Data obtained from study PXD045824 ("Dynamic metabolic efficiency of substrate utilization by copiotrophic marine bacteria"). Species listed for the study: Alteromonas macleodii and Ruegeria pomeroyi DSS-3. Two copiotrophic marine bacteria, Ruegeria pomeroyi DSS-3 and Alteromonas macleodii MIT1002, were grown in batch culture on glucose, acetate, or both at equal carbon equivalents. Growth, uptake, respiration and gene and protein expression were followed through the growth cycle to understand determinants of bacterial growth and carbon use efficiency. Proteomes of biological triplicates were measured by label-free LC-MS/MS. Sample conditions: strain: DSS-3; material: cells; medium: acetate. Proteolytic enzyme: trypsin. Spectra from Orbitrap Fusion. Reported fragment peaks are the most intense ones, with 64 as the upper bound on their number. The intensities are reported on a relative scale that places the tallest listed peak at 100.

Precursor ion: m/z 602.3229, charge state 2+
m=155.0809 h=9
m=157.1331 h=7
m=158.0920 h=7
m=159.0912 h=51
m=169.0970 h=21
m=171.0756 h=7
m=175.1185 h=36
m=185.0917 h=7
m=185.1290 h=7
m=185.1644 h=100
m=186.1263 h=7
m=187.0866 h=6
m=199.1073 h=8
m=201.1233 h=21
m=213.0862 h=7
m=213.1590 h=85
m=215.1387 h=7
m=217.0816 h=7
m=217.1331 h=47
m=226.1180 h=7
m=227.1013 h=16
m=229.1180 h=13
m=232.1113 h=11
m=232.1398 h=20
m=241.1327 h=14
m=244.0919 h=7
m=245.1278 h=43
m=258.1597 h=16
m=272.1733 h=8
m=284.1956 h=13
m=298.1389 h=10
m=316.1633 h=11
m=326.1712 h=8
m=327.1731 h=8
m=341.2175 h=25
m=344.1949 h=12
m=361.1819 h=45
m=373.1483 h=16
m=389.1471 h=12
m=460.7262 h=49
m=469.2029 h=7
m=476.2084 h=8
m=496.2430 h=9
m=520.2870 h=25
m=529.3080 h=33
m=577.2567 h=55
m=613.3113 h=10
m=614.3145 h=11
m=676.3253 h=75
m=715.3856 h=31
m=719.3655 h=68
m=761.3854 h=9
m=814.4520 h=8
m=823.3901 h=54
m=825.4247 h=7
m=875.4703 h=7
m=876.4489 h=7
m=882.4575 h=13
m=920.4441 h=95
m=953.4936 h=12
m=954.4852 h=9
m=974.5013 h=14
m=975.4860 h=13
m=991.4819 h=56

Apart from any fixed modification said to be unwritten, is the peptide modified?
No, nothing to report.

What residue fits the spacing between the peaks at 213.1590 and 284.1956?
Observed 71.0366, residue mass 71.0371, matched to alanine (A).

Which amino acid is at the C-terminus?
Arginine, symbol R.

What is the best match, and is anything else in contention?
VIAPFVTDEGR
Confidence in the match: 99%
Other candidates: none

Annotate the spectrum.
157.1331 int(IA-28), 158.0920 y1-17, 169.0970 int(AP), 175.1185 y1, 185.1290 int(IA), 185.1644 a2, 201.1233 int(VT), 213.1590 b2, 217.0816 int(TD), 217.1331 int(PF-28), 232.1398 y2, 245.1278 int(PF), 284.1956 b3, 316.1633 int(APF), 344.1949 int(PFV), 361.1819 y3, 460.7262 y8^2, 476.2084 y4, 496.2430 y9^2, 577.2567 y5, 676.3253 y6, 823.3901 y7, 920.4441 y8, 954.4852 b9-18, 991.4819 y9

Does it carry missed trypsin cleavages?
Missed cleavages: none.

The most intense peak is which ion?
You are looking at a2 at m/z 185.1644, which corresponds to the first 2 residues (VI), charge 1+, minus CO.

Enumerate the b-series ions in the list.
b2 and b3.

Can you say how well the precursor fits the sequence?
The calculated m/z comes out at 602.3220, for an error of +1.4 ppm.